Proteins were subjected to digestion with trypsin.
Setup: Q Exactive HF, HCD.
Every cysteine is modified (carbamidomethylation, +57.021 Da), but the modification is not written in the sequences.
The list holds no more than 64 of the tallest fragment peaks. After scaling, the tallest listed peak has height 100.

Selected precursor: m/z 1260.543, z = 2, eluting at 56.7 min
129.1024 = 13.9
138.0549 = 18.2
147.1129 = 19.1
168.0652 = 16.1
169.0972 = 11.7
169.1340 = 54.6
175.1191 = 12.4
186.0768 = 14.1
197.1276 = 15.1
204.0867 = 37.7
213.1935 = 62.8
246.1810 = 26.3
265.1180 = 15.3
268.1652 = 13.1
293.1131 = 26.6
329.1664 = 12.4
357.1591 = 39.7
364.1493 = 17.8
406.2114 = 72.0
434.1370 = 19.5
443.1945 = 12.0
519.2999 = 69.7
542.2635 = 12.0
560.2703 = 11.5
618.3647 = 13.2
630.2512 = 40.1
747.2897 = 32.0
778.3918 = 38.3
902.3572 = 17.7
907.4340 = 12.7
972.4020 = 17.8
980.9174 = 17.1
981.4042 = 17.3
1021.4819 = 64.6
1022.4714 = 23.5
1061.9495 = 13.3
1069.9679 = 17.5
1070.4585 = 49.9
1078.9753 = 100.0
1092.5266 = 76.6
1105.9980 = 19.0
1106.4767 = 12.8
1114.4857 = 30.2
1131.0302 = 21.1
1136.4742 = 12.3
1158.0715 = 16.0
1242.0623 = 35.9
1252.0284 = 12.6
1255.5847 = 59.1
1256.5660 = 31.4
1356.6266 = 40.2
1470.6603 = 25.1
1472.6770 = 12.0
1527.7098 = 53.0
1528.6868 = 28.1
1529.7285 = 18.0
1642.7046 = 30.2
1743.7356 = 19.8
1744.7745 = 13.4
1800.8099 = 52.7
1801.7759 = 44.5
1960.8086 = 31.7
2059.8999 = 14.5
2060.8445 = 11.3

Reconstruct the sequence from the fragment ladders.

Since the precursor at m/z 1260.543 has charge 2+, its neutral mass is 2519.071 Da.

In the y series, reading runs from the C-terminus and begins at water plus a proton (19.018):
y1 147.1129: +128.0951 = K
y2 246.1810: +99.0681 = V
y3 406.2114: +160.0304 = C(+57.02)
y4 519.2999: +113.0885 = L/I
y5 618.3647: +99.0648 = V
y6 778.3918: +160.0271 = C(+57.02)
y7 907.4340: +129.0422 = E
y8 1021.4819: +114.0479 = N
y9 1092.5266: +71.0447 = A
y10 1255.5847: +163.0581 = Y
y11 1356.6266: +101.0419 = T
y12 1470.6603: +114.0337 = N
y14 1642.7046: +172.0443 = a gap (could be D + G, in either order)
y15 1743.7356: +101.0310 = T
Last y ion to whole peptide (MH+): 776.34 = an open gap

b ladder from the N-terminus, baseline proton = 1.007:
b2 293.1131: +292.1058 = a gap (could be E + Y, in either order)
b3 364.1493: +71.0362 = A
b5 560.2703: +196.1210 = a gap (could be P + V, in either order)

Given the precursor mass, the b ion at 560.2703 and the y ion at 1743.7356 break bonds that are 217.08 apart: an open gap

These steps get as far as (292.1058 Da)A(196.1210 Da)(217.08 Da)T(172.0443 Da)NTYANECVLCVK, leaving the gaps open. L stands for leucine or isoleucine, which have the same mass.

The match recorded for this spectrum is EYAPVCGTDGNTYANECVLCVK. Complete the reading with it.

292.1058 Da is EY, whose residues add up to 292.106.
196.1210 Da is PV, whose residues add up to 196.121.
217.08 Da is C[+57.0215]G, whose residues add up to 217.052.
172.0443 Da is DG, whose residues add up to 172.048.
Peptide mass: 2519.077 Da (calculated).

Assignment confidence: very high, 99%
Interpreted peaks:
y(1)-H2O	129.1024
y(1)	147.1129
internal AP	169.0972
internal PV-CO	169.1340
internal PV	197.1276
y(2)	246.1810
a(2)	265.1180
internal APV	268.1652
b(2)	293.1131
internal PVC	357.1591
b(3)	364.1493
y(3)	406.2114
internal CGTD	434.1370
b(4)-H2O	443.1945
y(4)	519.2999
b(5)-H2O	542.2635
b(5)	560.2703
y(5)	618.3647
internal PVCGTD	630.2512
y(6)	778.3918
y(7)	907.4340
y(17)-NH3++	972.4020
y(17)++	980.9174
y(8)	1021.4819
y(19)-H2O++	1069.9679
y(19)-NH3++	1070.4585
y(19)++	1078.9753
y(9)	1092.5266
y(20)-NH3++	1105.9980
y(20)++	1114.4857
precursor-NH3++	1252.0284
y(10)	1255.5847
y(11)	1356.6266
y(12)	1470.6603
y(13)	1527.7098
y(14)	1642.7046
y(15)	1743.7356
y(16)	1800.8099
y(17)	1960.8086
y(18)	2059.8999